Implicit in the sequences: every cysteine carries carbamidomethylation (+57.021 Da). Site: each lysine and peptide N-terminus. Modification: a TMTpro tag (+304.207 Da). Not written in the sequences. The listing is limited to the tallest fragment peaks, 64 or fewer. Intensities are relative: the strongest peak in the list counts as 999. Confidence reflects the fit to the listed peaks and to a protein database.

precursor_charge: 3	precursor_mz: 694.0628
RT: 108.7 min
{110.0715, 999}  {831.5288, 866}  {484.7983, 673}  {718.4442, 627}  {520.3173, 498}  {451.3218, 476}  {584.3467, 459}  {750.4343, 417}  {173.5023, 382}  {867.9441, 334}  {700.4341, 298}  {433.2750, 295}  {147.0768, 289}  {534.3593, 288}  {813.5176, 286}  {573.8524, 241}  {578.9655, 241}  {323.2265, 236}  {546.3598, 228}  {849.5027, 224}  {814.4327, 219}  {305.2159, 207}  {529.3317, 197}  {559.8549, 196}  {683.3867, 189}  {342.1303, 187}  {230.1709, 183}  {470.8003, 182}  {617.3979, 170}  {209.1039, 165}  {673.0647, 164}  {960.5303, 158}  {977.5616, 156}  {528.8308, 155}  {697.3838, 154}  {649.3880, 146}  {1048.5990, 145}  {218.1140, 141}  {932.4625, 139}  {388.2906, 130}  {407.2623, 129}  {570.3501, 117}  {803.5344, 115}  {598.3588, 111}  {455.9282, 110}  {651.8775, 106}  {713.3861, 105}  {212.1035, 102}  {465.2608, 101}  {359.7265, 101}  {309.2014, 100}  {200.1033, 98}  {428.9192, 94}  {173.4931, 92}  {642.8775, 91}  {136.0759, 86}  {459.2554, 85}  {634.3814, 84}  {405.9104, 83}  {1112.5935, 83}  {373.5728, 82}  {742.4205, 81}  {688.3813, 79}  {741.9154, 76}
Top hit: QIATLHAQVTDM(ox)K - 99%
Theoretical neutral mass: 2079.1644 Da
Protein: Myosin-9 (Myh9, Q8VDD5)
Peak identities:
  110.07 imm(H)
  200.10 int AQ
  209.10 int HA
  305.22 cleaved tag
  433.28 b1
  451.32 y1
  484.80 b6^2+
  520.32 b7^2+
  529.33 b2-NH3
  534.36 y2-CH4SO
  546.36 b2
  584.35 b8^2+
  598.36 y2
  617.40 b3
  649.39 y3-CH4SO
  700.43 b4-H2O
  713.39 y3
  718.44 b4
  741.92 b11^2+
  742.42 b11^2+ M+1
  750.43 y4-CH4SO
  803.53 a5
  813.52 b5-H2O
  814.43 y4
  831.53 b5
  849.50 y5-CH4SO
  977.56 y6-CH4SO
  1048.60 y7-CH4SO
  1112.59 y7

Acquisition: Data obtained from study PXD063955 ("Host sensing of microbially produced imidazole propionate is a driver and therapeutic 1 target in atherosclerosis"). The sample was obtained from Mus musculus. The sample was digested using trypsin. Run on Orbitrap Fusion, fragmented with HCD.